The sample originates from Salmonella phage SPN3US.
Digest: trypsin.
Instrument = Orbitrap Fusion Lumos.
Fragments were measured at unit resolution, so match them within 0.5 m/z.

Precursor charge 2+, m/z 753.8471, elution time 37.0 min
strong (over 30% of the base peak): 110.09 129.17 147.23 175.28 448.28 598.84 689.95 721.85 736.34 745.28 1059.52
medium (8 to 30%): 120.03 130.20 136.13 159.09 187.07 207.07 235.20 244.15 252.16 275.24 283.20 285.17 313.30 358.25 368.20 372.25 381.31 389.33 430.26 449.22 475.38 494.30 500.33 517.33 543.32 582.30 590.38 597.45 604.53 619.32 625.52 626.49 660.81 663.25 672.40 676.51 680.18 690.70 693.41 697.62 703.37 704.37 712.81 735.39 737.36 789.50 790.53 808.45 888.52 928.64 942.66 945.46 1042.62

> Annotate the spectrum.
147.23  y1 +K
275.24  y3 +GA
389.33  y4 +N
517.33  y5 +Q
703.37  y6 +W
888.52  y8 +GQ
945.46  y9 +G
1059.52  y10 +N
598.84  y11²⁺ +H
448.28  b3 +YFH
619.32  b5 +NG
129.17  y1-H2O
372.25  y4-NH3
500.33  y5-NH3
430.26  b3-H2O
283.20  a2
745.28  prec-H2O²⁺
110.09  immonium H
120.03  immonium F
159.09  immonium W
449.22  b3 M+1

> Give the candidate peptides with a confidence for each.
YFHNGGQWQNGAK, 0.99

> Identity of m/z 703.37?
m/z 703.37: y6, the last 6 residues (WQNGAK), charge 1+.

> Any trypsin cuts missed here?
It has none.

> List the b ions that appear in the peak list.
b3 and b5.

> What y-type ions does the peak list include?
y1, y3, y4, y5, y6, y8, y9, y10 and y11.